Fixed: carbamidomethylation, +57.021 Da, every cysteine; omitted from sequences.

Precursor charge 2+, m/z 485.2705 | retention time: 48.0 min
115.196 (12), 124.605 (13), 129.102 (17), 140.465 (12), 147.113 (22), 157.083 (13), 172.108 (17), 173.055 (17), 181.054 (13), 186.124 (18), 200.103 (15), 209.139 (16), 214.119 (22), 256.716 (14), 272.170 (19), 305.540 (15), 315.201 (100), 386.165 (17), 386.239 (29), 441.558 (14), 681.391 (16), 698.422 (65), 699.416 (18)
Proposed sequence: DGVNVVAPAK (0.99)
Molecular formula: C42H72N12O14 | Calculated monoisotopic mass: 968.5291 Da | Precursor mass error: -2.7 ppm | Backbone bonds with an ion: 6 of 9 | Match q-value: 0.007 | Protein's organism: Physcomitrium patens | Precursor neutral mass: 968.526 Da | Order taken from the database: D1-G2, P8-A9
Annotation:
mz,ion
147.11,y1
315.20,y3
386.24,y4
698.42,y7
173.06,b2
386.17,b4
129.10,y1-H2O
681.39,y7-NH3
186.12,int(VN-CO)
214.12,int(VN)

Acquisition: Species listed for the study: Physcomitrium patens and Arabidopsis thaliana. The peptides result from digestion with trypsin. The mass spectrometer was Q Exactive.